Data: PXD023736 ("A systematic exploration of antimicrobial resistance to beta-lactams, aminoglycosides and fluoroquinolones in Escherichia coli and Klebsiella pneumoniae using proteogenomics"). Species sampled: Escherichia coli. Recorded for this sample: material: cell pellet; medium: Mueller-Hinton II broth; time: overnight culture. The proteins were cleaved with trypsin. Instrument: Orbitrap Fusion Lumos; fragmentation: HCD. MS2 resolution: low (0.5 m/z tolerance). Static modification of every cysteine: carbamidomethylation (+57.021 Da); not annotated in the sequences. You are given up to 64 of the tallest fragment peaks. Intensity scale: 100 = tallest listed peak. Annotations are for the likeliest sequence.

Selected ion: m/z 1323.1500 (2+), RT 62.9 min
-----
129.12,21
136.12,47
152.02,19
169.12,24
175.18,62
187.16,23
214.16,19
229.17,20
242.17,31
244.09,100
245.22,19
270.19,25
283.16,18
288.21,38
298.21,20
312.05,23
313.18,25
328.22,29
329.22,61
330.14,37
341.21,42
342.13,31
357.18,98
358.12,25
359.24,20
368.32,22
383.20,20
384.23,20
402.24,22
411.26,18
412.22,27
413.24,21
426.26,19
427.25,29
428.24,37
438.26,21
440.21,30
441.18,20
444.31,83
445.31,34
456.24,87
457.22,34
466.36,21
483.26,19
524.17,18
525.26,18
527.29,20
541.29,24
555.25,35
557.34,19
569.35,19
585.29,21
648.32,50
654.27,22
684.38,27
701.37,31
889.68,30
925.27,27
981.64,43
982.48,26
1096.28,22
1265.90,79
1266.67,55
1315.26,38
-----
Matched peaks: b2-H2O+ = 169.12 | y1+ = 175.18 | b2+ = 187.16 | b3+ = 244.09 | y2-H2O+ = 270.19 | y2+ = 288.21 | a4+ = 329.22 | b4+ = 357.18 | b4+ iso1 = 358.12 | y3-H2O+ = 426.26 | y3-NH3+ = 427.25 | a5+ = 428.24 | b5-H2O+ = 438.26 | y3+ = 444.31 | y3+ iso1 = 445.31 | b5+ = 456.24 | b5+ iso1 = 457.22 | a6+ = 527.29 | y4-H2O+ = 541.29 | b6+ = 555.25 | b7+ = 684.38 | y15++ = 889.68 | y17++ = 981.64 | y23++ = 1265.90
Interpretation: DAGLVVEIAPFGGECSQNEIDRLR
Assignment confidence: firm, 99%
Modifications: only the fixed ones | Error: -2.3 ppm | Matched intensity: 51% | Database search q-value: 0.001 | Source protein: Glycerol dehydrogenase (gldA, P0A9S5) | Order not shown by the fragments: I8-A9, P10-D21